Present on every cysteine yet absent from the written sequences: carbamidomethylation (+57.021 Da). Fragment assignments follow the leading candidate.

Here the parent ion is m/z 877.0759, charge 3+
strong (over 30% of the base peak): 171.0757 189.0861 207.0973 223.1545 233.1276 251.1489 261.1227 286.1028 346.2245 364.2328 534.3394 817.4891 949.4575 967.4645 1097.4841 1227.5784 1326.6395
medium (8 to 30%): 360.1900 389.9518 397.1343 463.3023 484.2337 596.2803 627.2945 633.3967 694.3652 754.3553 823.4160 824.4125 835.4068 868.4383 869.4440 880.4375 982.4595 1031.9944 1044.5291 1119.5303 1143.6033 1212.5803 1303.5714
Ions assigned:
  189.09 y(2)-H2O
  207.10 y(2)
  223.15 a(2)
  233.13 int(PY-CO)
  251.15 b(2)
  261.12 int(PY)
  346.22 b(3)-H2O
  360.19 int(PYV)
  364.23 b(3)
  463.30 b(4)
  484.23 b(9)++
  534.34 b(5)
  596.28 int(PVHFD)
  694.37 b(6)
  823.42 b(7)
  880.44 b(8)
  949.46 b(9)-H2O
  967.46 b(9)
  1227.58 b(11)
  1303.57 y(12)
  1326.64 b(12)
ID: HIIVACEGSPYVPVHFDASVEDST 90%
Modified residues: only the fixed ones | Molecular formula: C116H173N29O39S | Calculated mass: 2628.2166 Da | Error: -4.1 ppm | Matched intensity: 66% | Cleavages seen: 11 of 23 | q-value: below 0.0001 | Taxon: Homo sapiens | Stretches of unproven order: H1-I2, P10-Y11, P13-D22, S23-T24

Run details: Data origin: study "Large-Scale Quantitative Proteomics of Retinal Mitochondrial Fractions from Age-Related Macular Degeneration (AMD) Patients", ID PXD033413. Sampled organism(s): Homo sapiens. Sample conditions: material: retinal pigment epithelium, organelle-enriched fraction; clinical group: early AMD (Minnesota Grading System stage 2). The protease here was trypsin. Run on Orbitrap Fusion Lumos.